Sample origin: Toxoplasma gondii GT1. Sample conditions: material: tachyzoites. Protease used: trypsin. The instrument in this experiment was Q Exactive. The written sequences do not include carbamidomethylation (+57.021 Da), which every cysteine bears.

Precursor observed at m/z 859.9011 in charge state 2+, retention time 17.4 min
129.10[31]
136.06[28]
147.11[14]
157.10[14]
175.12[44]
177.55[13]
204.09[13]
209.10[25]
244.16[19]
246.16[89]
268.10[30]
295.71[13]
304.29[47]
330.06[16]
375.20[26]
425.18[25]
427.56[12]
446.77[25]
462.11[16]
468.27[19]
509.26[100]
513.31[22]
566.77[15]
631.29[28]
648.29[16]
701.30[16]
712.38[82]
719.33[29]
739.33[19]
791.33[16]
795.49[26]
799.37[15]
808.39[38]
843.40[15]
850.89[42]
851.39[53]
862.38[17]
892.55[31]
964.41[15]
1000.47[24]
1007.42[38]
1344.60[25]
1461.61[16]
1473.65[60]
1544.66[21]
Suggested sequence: AAVSEEDRAAGASEEAR
Probability correct: 0.99
Next best: none close
Modifications: none
Elemental formula: C67H111N23O30
Calculated mass: 1717.7867 Da
Backbone bonds with an ion: 8 of 16
Neutral mass: 1717.788 Da
Residues the ladder does not order: A1-V3, S4-E5, R8-A10, G11-E14
Annotation:
175.12 → y1
246.16 → y2
375.20 → y3
509.26 → y10²⁺
566.77 → y11²⁺
631.29 → y12²⁺
719.33 → y7
739.33 → y14²⁺
843.40 → y9-H2O
850.89 → precursor-H2O²⁺
851.39 → precursor-NH3²⁺
1000.47 → b10
1344.60 → b14
1473.65 → b15